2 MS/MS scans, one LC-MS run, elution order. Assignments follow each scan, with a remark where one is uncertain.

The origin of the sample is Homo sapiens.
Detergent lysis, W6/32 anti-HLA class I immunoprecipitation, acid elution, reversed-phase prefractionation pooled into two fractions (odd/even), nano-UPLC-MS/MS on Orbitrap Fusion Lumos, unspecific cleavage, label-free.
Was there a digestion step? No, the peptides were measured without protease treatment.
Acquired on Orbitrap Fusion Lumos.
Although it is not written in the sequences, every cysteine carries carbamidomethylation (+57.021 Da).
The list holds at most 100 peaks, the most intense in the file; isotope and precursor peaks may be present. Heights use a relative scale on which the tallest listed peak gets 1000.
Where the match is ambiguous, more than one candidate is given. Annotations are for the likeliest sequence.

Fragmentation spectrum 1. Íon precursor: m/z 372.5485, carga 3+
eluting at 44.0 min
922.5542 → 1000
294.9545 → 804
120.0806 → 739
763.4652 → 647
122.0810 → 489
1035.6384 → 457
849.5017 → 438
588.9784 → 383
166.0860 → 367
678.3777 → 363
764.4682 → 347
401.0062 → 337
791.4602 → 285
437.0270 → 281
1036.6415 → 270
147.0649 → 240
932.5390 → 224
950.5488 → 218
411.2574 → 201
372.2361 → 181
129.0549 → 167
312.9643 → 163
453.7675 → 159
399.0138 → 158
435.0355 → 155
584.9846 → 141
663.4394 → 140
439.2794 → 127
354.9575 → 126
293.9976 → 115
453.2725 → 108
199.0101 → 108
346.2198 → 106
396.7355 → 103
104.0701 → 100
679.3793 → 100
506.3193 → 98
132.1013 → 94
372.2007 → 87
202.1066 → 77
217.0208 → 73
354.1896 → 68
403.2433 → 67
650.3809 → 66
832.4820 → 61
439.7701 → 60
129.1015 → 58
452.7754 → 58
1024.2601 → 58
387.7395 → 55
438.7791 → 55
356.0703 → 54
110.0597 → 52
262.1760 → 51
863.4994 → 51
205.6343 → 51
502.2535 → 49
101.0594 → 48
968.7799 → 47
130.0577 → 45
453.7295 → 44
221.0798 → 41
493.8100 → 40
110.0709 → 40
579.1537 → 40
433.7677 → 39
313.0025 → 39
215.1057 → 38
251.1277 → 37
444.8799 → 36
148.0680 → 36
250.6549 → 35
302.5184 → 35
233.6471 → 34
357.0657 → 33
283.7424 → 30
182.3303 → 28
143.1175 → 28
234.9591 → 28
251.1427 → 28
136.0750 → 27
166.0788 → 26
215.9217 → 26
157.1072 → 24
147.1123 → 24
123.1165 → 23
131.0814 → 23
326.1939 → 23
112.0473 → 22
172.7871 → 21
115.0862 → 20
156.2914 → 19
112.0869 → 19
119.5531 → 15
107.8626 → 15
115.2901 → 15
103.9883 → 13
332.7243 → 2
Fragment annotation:
y1 +F 166.09
b3^2+ +RPR 205.63
b4^2+ +L 262.18
b6^2+ +PA 346.22
b8 +TG 849.50
b9 +T 950.55
b4-17 506.32
b7-18^2+ 387.74
b8-17 832.48
b9-18 932.54
a9 922.55
Imm-R-17 112.09
Imm-F 120.08
Ranking:
* RPRLPATGTF, high
PTMs: none
Precursor mass error: -0.9 ppm
Backbone bonds with an ion: 5 of 9
Protein: Period circadian protein homolog 1 (PER1, O15534)

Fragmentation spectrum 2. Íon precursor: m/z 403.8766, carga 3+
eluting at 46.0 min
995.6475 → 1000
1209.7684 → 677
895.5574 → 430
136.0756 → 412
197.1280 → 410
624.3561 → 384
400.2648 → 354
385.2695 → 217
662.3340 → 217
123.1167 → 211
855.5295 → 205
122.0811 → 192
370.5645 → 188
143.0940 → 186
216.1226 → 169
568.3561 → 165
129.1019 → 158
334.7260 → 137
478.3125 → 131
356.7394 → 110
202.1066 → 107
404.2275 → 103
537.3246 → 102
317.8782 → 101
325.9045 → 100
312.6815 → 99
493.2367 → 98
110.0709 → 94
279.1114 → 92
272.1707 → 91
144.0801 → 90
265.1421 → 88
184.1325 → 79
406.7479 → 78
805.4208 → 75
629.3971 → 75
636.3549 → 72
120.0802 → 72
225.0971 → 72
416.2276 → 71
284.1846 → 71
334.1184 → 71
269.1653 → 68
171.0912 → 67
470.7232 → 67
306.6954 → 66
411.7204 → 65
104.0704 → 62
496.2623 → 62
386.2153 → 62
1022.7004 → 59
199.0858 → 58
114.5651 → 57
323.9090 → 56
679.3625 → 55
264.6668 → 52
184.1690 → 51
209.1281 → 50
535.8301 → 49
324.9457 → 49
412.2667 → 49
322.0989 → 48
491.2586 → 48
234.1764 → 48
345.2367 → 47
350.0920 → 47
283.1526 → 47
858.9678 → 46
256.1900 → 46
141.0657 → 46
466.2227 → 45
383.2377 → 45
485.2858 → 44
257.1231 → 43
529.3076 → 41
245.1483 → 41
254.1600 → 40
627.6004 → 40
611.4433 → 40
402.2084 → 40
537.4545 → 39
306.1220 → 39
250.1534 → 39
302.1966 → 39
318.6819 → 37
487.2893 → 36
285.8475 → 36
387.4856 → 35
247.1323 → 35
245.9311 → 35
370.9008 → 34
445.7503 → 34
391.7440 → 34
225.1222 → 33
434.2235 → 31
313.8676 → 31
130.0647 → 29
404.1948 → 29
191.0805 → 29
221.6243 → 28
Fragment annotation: no assignments
Ranking: no reliable match